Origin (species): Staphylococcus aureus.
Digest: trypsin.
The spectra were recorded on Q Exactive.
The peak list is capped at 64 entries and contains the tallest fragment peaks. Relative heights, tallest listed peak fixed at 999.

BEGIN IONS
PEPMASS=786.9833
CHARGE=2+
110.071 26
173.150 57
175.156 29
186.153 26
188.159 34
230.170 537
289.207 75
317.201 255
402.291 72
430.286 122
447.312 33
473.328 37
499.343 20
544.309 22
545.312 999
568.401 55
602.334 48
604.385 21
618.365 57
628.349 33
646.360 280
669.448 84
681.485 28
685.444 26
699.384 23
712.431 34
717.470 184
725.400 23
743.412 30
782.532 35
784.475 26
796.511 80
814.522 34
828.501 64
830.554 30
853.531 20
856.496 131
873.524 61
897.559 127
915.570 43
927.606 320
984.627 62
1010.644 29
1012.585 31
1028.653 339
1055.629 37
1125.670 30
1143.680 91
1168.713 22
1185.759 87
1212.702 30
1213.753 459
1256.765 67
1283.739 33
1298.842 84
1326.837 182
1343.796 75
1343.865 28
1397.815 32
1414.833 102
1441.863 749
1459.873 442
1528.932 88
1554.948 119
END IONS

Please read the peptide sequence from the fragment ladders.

Precursor m/z 786.9833 at 2+ works out to 1571.952 Da neutral mass.

Starting from water plus a proton (19.018), the y series reads from the C-terminus:
y? 717.470: +698.452 = residues left unassigned
y? 830.554: +113.084 = L/I
y? 927.606: +97.052 = P
y? 1028.653: +101.047 = T
y? 1143.680: +115.027 = D
y? 1256.765: +113.085 = L/I
From the final y ion to the full peptide (MH+): 316.19 = S with the terminal +229.16

b ladder as read from the N-terminus, with a proton (1.007) as the base:
b1 317.201: +316.194 = S with the terminal +229.16
b2 430.286: +113.085 = L/I
b3 545.312: +115.026 = D
b4 646.360: +101.048 = T
b5 743.412: +97.052 = P
b6 856.496: +113.084 = L/I
b7 1213.753: +357.257 = K(+229.16)
b8 1326.837: +113.084 = L/I
b9 1441.863: +115.026 = D
(MH+ - H2O) less the final b ion: 113.09 = L/I

Assigned peptide (+229.16)-SLDTPIK(+229.16)IDL, theoretical mass 1571.954 Da. The steps do not tell L from I, so the letters chosen there are not shown by the ladders.

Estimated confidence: very high
Peak labels: 545.312: b3 | 1441.863: b9 | 230.170: intact tag | 1213.753: b7 | 1028.653: y7 | 927.606: y6 | 646.360: b4 | 317.201: b1 | 717.470: y4 | 1326.837: b8 | 856.496: b6 | 430.286: b2 | 1143.680: y8 | 1185.759: a7 | 669.448: int(TPIK(+229.16)) | 1298.842: a8 | 796.511: int(PIK(+229.16)ID) | 289.207: a1 | 402.291: a2 | 1256.765: y9 | 828.501: a6 | 618.365: a4 | 568.401: int(PIK(+229.16)) | 712.431: b9-H2O++ | 628.349: b4-H2O | 743.412: b5 | 830.554: y5 | 1125.670: y8-H2O | 1010.644: y7-H2O | 681.485: int(PIK(+229.16)I) | 725.400: b5-H2O